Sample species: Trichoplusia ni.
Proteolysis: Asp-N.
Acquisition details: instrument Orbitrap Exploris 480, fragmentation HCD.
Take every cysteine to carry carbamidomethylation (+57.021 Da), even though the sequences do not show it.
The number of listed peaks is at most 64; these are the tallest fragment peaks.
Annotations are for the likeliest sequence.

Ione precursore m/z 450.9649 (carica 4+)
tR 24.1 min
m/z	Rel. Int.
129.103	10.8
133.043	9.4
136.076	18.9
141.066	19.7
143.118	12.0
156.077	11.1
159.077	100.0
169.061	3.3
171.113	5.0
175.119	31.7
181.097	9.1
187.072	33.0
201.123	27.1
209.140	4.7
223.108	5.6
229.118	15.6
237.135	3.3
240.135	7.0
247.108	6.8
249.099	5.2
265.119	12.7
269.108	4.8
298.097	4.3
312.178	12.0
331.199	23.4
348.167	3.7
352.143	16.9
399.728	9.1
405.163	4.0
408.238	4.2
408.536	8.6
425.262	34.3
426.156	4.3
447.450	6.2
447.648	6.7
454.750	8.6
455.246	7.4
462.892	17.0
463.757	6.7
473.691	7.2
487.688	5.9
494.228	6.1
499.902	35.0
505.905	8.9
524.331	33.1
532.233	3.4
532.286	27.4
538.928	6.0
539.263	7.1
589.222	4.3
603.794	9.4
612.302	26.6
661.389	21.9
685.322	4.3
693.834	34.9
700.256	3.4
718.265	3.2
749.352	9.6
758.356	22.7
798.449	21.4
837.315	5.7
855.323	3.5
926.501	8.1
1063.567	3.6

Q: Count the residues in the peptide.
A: It contains 14 residues.

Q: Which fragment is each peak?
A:
mz,ion
175.119,y1
312.178,y2
425.262,y3
524.331,y4
661.389,y5
331.199,y5^2
798.449,y6
399.728,y6^2
926.501,y7
463.757,y7^2
1063.567,y8
532.286,y8^2
612.302,y9^2
408.536,y9^3
693.834,y10^2
462.892,y10^3
758.356,y11^2
505.905,y11^3
538.928,y12^3
187.072,b2
408.238,y3-NH3
455.246,y7-NH3^2
603.794,y9-NH3^2
685.322,y10-NH3^2
749.352,y11-H2O^2
169.061,b2-H2O
159.077,a2
143.118,internal AV-CO
171.113,internal AV
201.123,internal VE-CO
209.140,internal HV-CO
229.118,internal VE
237.135,internal HV
298.097,internal CH
426.156,internal CHQ
589.222,internal YCHQ
133.043,Imm-C(cam)
136.076,Imm-Y
539.263,y12^3 isotope

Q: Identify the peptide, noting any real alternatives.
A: DAVEYCHQHHVIHR [0.99]

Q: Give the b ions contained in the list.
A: b2.

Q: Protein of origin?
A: Aurora kinase (LOC113499204, A0A7E5W4E2), residues 142 to 155.

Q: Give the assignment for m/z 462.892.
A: The m/z 462.892 peak is y10^3, meaning the last 10 residues (YCHQHHVIHR), charge 3+.

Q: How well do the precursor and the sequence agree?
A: Error +1.7 ppm vs. calculated m/z 450.9641.